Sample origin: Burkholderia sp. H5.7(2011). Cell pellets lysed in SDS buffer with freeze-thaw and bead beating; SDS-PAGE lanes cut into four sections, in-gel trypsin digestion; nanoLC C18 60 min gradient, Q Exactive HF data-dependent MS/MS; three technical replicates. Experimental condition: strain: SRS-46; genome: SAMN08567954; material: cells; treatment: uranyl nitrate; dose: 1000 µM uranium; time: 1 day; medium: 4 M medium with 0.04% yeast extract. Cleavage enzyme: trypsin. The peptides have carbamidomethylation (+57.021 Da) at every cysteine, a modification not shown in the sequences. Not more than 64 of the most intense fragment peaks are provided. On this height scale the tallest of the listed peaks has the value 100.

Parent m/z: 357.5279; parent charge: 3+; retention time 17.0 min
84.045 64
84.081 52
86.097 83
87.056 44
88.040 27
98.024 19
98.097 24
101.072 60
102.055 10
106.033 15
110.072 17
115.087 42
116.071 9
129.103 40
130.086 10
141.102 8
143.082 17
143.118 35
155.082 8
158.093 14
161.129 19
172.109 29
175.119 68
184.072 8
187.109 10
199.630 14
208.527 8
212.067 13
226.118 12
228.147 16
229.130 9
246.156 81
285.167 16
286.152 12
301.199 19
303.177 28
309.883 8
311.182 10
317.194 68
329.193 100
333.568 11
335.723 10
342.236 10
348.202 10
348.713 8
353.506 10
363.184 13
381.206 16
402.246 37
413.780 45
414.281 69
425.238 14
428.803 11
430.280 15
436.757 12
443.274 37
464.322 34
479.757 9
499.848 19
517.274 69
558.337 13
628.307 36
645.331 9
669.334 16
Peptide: RATPQDVQR
Estimated probability: 99%
Elemental formula: C43H75N17O15; Theoretical neutral mass: 1069.5629 Da; Mass error: -0.9 ppm; Order taken from the database: R1-A2
Fragment assignments:
175.119,y1
303.177,y2
402.246,y3
517.274,y4
645.331,y5
228.147,b2
329.193,b3
669.334,b6
158.093,y1-NH3
285.167,y2-H2O
286.152,y2-NH3
628.307,y5-NH3
363.184,y6-NH3²⁺
311.182,b3-H2O
301.199,a3
84.045,imm. Q-NH3
88.040,imm. D
101.072,imm. Q